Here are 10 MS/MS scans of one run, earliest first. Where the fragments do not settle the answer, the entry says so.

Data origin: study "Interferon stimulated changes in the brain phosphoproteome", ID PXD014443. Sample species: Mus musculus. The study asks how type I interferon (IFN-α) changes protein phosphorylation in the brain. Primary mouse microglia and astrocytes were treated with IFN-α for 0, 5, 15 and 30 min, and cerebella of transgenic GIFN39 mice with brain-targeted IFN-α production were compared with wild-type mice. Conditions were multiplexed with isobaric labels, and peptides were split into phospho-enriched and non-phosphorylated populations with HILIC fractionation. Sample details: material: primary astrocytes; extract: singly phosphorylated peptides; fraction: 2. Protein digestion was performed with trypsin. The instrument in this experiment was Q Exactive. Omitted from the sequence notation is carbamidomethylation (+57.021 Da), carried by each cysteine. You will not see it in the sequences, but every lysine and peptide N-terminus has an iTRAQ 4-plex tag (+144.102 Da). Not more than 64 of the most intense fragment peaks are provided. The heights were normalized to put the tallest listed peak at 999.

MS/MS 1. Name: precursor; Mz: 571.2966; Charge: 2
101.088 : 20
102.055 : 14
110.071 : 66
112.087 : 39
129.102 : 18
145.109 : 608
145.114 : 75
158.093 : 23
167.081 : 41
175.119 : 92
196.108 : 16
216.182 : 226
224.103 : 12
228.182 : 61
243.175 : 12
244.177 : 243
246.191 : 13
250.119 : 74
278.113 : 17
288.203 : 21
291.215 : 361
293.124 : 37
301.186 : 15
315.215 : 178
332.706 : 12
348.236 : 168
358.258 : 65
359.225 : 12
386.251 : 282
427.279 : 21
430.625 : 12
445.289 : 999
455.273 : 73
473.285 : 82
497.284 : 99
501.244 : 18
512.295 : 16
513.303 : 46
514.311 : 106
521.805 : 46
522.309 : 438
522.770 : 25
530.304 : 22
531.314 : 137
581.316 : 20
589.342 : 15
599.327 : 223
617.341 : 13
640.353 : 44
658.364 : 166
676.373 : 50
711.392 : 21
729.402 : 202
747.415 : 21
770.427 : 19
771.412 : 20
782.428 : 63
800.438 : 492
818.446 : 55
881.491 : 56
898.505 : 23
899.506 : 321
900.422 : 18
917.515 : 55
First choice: VAASGS(ph)PGK
How sure: 0.98
Formula: C40[13C]6H81N12[15N]2O17P
Calculated monoisotopic mass: 1140.5784 Da
Bonds covered: 8 of 8
Peak annotations:
445.289: y3
145.109: intact tag
800.438: y8-H3PO4
522.309: p-H3PO4++
291.215: y1
386.251: b3
244.177: b1
216.182: a1
599.327: b6-H3PO4
729.402: y7-H3PO4
315.215: b2
348.236: y2
658.364: y6-H3PO4
514.311: y4-H3PO4
473.285: b4
455.273: b4-H2O
358.258: a3
530.304: b5
427.279: y3-H2O
512.295: b5-H2O

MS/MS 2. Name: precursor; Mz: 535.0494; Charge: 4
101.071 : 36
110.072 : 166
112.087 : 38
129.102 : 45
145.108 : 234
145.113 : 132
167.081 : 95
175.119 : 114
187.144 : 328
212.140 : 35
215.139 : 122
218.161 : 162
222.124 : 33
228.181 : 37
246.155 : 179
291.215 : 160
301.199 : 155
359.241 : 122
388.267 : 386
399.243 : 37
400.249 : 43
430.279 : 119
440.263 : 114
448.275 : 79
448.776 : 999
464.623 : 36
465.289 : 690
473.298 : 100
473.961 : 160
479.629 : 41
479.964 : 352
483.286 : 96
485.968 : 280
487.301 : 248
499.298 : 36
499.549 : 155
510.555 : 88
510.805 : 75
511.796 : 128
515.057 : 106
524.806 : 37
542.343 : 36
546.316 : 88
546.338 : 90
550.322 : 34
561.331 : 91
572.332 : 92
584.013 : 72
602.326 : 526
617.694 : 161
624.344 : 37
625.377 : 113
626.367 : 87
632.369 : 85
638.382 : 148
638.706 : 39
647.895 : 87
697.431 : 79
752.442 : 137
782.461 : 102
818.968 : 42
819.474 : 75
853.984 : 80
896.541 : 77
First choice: TLAGDVKTS(ph)PPRSAPK
How sure: 0.98
Formula: C82[13C]9H158N24[15N]3O29P
Calculated monoisotopic mass: 2136.1669 Da
Bonds covered: 10 of 15
Peak annotations:
448.776: y7++
602.326: b5
388.267: y2
487.301: b4
145.108: intact tag
246.155: b1
218.161: a1
291.215: y1
359.241: b2
430.279: b3
440.263: y7-NH3++
782.461: y6-NH3
483.286: y8-H3PO4++
572.332: b9-H3PO4++
546.338: y4
510.555: p-H3PO4++++
896.541: y7
510.805: p-H3PO4++++ isotope
400.249: y6++
112.087: imm R-NH3

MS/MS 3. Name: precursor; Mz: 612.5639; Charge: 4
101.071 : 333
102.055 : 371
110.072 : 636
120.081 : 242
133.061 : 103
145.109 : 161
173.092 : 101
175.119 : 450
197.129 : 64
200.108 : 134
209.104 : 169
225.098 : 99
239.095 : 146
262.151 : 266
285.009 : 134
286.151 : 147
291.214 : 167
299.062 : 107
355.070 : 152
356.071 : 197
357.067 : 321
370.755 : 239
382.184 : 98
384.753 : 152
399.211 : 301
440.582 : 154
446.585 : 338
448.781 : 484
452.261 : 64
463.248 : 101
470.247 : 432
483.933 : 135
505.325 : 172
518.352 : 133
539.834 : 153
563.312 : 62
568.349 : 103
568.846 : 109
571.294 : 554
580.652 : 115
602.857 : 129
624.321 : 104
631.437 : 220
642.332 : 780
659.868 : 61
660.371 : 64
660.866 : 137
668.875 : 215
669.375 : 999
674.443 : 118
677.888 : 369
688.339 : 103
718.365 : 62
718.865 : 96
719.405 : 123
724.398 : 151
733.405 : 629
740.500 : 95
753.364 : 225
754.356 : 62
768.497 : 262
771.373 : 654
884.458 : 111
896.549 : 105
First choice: TKLHQLS(ph)GSDQLEATAHSR
How sure: 0.90
Close rivals: TKLHQLSGS(ph)DQLEATAHSR (prob. 0.05)
Formula: C94[13C]6H168N31[15N]2O36P
Calculated monoisotopic mass: 2446.2209 Da
Bonds covered: 14 of 18
Peak annotations for the leading candidate:
669.375: b10-H3PO4++
642.332: y6
771.373: y7
110.072: imm H
733.405: b11-H3PO4++
571.294: y5
448.781: b5++
175.119: y1
470.247: y4
102.055: imm E
101.071: imm Q
399.211: y3
262.151: y2
768.497: b4
753.364: y7-H2O
631.437: b3
505.325: b6++
209.104: int AH
145.109: intact tag
539.834: b7-H3PO4++
384.753: b4++
286.151: y5++
200.108: y3++
518.352: b2
884.458: y8
568.846: b8-H3PO4++ isotope
896.549: b5
624.321: y6-H2O
568.349: b8-H3PO4++
173.092: int AT
225.098: int HS
382.184: y3-NH3
718.865: b10++ isotope
740.500: a4
718.365: b10++

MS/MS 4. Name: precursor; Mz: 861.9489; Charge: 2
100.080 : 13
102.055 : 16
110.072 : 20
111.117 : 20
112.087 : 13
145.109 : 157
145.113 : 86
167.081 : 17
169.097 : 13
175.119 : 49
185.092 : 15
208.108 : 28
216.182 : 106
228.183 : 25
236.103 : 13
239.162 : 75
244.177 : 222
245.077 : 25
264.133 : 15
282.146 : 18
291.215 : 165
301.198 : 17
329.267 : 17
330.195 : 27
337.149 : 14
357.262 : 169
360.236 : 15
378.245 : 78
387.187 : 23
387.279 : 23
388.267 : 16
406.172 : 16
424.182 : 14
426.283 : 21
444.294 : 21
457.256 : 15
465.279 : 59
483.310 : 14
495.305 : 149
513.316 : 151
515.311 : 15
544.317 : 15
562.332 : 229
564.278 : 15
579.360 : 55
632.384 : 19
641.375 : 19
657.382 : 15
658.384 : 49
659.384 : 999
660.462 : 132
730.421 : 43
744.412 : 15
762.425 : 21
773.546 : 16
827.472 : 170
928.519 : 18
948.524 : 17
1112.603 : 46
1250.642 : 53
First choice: VLSS(ph)PSTPAPPSSK
How sure: 0.98
Formula: C67[13C]6H124N17[15N]2O26P
Calculated monoisotopic mass: 1721.8845 Da
Bonds covered: 12 of 13
Peak annotations:
659.384: y5
562.332: y4
244.177: b1
827.472: y7
357.262: b2
291.215: y1
145.109: intact tag
513.316: b4-H3PO4
216.182: a1
378.245: y2
465.279: y3
1112.603: y10
730.421: y6
426.283: b3-H2O
444.294: b3
641.375: y5-H2O
282.146: int PPS
928.519: y8
329.267: a2
167.081: int PS-H2O
264.133: int PPS-H2O
544.317: y4-H2O
185.092: int PS
360.236: y2-H2O
169.097: int PA

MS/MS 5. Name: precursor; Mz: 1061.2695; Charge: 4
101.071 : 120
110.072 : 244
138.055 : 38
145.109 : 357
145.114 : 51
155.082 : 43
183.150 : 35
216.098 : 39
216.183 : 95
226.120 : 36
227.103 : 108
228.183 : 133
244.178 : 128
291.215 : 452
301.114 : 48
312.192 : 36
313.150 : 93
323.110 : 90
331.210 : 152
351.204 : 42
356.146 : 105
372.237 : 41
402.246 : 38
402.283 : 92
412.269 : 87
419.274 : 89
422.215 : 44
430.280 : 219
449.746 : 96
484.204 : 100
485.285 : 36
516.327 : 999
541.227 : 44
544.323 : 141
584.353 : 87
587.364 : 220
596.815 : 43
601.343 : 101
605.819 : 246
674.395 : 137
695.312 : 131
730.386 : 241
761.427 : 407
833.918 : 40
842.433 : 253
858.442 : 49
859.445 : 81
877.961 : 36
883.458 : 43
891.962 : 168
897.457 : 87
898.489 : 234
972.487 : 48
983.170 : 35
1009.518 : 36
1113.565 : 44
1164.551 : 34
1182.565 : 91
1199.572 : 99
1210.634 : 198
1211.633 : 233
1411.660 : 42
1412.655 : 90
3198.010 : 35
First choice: VSVNGEQNSAS(ph)PDKVPEEQGPLTNGEPSQHSSAPQK
How sure: 0.80
Close rivals: VSVNGEQNS(ph)ASPDKVPEEQGPLTNGEPSQHSSAPQK (prob. 0.15)
Peak annotations for the leading candidate:
516.327: y3
291.215: y1
761.427: y6
145.109: intact tag
842.433: b14-H3PO4++
605.819: y10++
110.072: imm H
730.386: b6
898.489: y7
1211.633: y10 isotope
587.364: y4
430.280: b3
1210.634: y10
891.962: b15-H3PO4++
331.210: b2
544.323: b4
674.395: y5
244.178: b1
101.071: imm Q
227.103: int PE
356.146: int PEE
601.343: b5
484.204: int PEEQ
1199.572: b11-H3PO4
449.746: y7++
216.183: a1
313.150: int PSQ
402.283: a3
419.274: y2
412.269: b3-H2O
584.353: int PDKV
858.442: b7
301.114: int NGE
972.487: b8
541.227: int PEEQG
155.082: int GP
596.815: y10-H2O++
1411.660: b13-H3PO4
216.098: int TN
402.246: y2-NH3
485.285: int PDK
1009.518: y8-NH3
312.192: int PLT
226.120: int PQ

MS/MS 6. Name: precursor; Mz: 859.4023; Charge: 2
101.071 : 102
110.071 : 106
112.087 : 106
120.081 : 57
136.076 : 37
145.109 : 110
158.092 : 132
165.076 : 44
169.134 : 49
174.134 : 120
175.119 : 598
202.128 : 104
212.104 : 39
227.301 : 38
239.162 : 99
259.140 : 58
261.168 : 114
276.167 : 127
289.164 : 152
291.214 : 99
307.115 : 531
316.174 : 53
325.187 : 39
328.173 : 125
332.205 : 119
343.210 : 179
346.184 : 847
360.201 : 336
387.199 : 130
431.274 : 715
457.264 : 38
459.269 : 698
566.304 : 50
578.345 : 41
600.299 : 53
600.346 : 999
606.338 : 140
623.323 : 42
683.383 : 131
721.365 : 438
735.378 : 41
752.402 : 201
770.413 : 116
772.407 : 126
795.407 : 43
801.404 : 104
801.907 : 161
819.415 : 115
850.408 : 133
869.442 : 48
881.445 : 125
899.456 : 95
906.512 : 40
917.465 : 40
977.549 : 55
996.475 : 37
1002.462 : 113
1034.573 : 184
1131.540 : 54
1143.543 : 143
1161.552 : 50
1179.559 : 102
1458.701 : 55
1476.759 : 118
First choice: GSGIFDEST(ph)PVQTR
How sure: 0.95
Formula: C67[13C]3H113N19[15N]O28P
Calculated monoisotopic mass: 1716.7842 Da
Bonds covered: 10 of 13
Peak annotations:
600.346: y5
346.184: b3
431.274: a4
459.269: b4
175.119: y1
721.365: b6
289.164: b2
606.338: b5
850.408: b7
158.092: y1-NH3
683.383: y6-H3PO4
387.199: y3-NH3
276.167: y2
328.173: b3-H2O
174.134: a1
770.413: y7-H3PO4
261.168: a2
145.109: intact tag
112.087: imm R-NH3
202.128: b1
101.071: imm Q
899.456: y8-H3PO4
259.140: y2-NH3
120.081: imm F
1161.552: y10-H3PO4
578.345: a5
325.187: int PVQ

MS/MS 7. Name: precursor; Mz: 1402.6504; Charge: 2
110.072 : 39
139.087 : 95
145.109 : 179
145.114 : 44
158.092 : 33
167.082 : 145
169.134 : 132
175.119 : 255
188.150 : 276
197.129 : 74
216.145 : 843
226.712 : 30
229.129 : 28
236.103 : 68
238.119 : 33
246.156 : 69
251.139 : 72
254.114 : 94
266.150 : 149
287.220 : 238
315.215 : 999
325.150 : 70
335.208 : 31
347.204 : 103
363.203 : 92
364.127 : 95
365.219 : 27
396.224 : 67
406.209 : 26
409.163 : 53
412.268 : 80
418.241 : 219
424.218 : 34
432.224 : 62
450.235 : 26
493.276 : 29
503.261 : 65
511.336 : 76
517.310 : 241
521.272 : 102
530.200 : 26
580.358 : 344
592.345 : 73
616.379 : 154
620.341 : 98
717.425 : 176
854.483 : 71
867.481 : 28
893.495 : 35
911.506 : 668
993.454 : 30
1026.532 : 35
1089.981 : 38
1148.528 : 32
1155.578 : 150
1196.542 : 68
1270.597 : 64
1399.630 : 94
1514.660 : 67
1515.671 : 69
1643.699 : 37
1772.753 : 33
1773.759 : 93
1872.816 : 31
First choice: AVPVS(ph)PSAVEEDEDEDGHTVVATAR
How sure: 0.85
Close rivals: AVPVSPS(ph)AVEEDEDEDGHTVVATAR (prob. 0.05)
Formula: C111[13C]3H183N31[15N]O48P
Calculated monoisotopic mass: 2803.2671 Da
Bonds covered: 18 of 24
Peak annotations for the leading candidate:
315.215: b2
216.145: b1
911.506: y9
580.358: b5-H3PO4
188.150: a1
175.119: y1
517.310: y5
287.220: a2
418.241: y4
145.109: intact tag
717.425: y7
616.379: y6
1155.578: y11
169.134: int VP-CO
347.204: y3
364.127: int PVS(ph)
412.268: b3
511.336: b4
197.129: int VP
854.483: y8
1515.671: y14 isotope
246.156: y2
1196.542: y23-H3PO4++
1514.660: y14
1270.597: y12
110.072: imm H
893.495: y9-H2O
1026.532: y10
158.092: y1-NH3
1772.753: y16
229.129: y2-NH3

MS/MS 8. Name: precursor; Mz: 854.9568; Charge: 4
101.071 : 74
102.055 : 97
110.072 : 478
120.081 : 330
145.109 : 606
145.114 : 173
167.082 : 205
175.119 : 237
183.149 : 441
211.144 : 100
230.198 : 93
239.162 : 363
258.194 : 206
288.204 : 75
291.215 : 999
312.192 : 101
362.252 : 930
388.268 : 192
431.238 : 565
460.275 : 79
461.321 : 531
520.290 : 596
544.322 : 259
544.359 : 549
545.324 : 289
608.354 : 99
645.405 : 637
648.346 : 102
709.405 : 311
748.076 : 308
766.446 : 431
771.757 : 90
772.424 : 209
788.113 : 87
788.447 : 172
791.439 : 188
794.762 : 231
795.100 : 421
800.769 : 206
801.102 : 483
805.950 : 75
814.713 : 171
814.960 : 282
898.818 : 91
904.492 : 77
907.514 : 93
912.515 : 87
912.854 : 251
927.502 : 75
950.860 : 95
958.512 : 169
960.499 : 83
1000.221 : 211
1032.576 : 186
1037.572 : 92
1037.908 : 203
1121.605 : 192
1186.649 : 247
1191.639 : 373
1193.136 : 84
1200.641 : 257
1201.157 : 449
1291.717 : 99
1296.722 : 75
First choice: LFDQQLS(ph)PGLRPRPQVPGEASPITM(ox)VAK
How sure: 0.85
Formula: C143[13C]6H247N40[15N]2O45PS
Calculated monoisotopic mass: 3415.7931 Da
Bonds covered: 9 of 27
Peak annotations:
291.215: y1
362.252: y2
645.405: y5-CH4SO
145.109: intact tag
520.290: b3
544.359: y4-CH4SO
461.321: y3
120.081: imm F
709.405: y5
1200.641: b21-H3PO4++
258.194: b1
958.512: b7-H3PO4
648.346: b4
312.192: int PIT
608.354: y4
102.055: imm E
230.198: a1
460.275: y7++
1296.722: y12-CH4SO
101.071: imm Q

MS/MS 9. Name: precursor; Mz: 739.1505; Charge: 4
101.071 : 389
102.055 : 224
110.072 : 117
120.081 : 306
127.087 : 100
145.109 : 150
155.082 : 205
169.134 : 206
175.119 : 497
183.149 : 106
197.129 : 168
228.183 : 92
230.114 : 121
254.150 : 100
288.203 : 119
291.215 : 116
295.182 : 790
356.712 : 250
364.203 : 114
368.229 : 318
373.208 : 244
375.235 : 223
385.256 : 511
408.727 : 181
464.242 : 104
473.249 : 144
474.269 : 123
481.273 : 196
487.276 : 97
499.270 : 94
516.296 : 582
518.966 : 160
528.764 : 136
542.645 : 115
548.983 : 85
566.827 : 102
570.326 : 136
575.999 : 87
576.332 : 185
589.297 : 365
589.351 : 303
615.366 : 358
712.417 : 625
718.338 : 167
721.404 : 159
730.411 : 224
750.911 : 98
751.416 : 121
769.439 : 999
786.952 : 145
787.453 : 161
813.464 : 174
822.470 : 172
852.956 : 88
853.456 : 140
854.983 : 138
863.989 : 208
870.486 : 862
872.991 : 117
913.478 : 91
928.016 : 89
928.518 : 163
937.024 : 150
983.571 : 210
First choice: KGDS(ph)SAEELKLATQLTGPVMPIR
How sure: 0.55
Close rivals: KGDSS(ph)AEELKLATQLTGPVMPIR (prob. 0.40)
Peak annotations for the leading candidate:
769.439: y7
870.486: y8
295.182: b3++
712.417: y6
516.296: y4
385.256: y3
175.119: y1
101.071: imm Q
615.366: y5
368.229: y3-NH3
589.351: b3
356.712: y6++
373.208: b5-H3PO4++
102.055: imm E
730.411: b10-H3PO4++
983.571: y9
169.134: int PV-CO
155.082: int GP
408.727: b6-H3PO4++
822.470: b12-H3PO4++
197.129: int PV
787.453: b11-H3PO4++ isotope
937.024: b14-H3PO4++
145.109: intact tag
786.952: b11-H3PO4++
473.249: b7-H3PO4++
853.456: y8-NH3
230.114: int TQ
288.203: y2
872.991: b13-H3PO4++
127.087: int GP-CO
254.150: int GPV
499.270: y4-NH3
913.478: b13-NH3++

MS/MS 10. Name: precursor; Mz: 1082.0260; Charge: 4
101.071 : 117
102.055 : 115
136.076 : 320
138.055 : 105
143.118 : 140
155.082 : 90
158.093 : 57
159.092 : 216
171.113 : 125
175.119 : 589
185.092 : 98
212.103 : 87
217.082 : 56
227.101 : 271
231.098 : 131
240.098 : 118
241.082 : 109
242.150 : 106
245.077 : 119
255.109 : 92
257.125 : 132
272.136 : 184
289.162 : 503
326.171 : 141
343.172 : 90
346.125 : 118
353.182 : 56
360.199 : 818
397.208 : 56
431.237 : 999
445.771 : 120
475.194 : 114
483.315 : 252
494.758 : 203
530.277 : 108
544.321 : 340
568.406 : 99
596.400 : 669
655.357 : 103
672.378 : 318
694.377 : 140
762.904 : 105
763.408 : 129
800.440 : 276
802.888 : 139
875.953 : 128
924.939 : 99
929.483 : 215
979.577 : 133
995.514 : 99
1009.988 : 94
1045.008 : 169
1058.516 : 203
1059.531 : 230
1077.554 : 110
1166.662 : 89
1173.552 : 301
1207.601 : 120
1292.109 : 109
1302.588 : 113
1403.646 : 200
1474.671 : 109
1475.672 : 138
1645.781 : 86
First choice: RLS(ph)LPNTAWGSQSPEVASYGGGAAVGLATEDEEQQLAANR
How sure: 0.85
Formula: C178[13C]3H287N53[15N]O67P
Calculated monoisotopic mass: 4324.0519 Da
Bonds covered: 17 of 39
Peak annotations:
431.237: y4
360.199: y3
596.400: b4-H3PO4
175.119: y1
289.162: y2
544.321: y5
136.076: imm Y
672.378: y6
1173.552: y10
800.440: y7
227.101: int PE
483.315: b3-H3PO4
1059.531: b8-H2O
159.092: imm W
929.483: y8
494.758: b7-H2O++
1058.516: y9
1403.646: y12
272.136: y2-NH3
1045.008: b18-NH3++
326.171: int PEV
143.118: int VA-CO
694.377: b4
802.888: b13-H2O++
1475.672: y13 isotope
979.577: b8-H3PO4
257.125: int QQ
231.098: int TE
763.408: b13-H3PO4++ isotope
875.953: b15-H3PO4++
171.113: int VA
245.077: int ED
346.125: int TED
101.071: imm Q
102.055: imm E
1302.588: y11
1077.554: b8
1474.671: y13
530.277: b8-H2O++
242.150: int QL
762.904: b13-H3PO4++
655.357: y6-NH3
924.939: b15++
185.092: int SP
1009.988: b17++
343.172: y3-NH3
212.103: int PN
158.093: y1-NH3
217.082: int ED-CO
397.208: int PEVA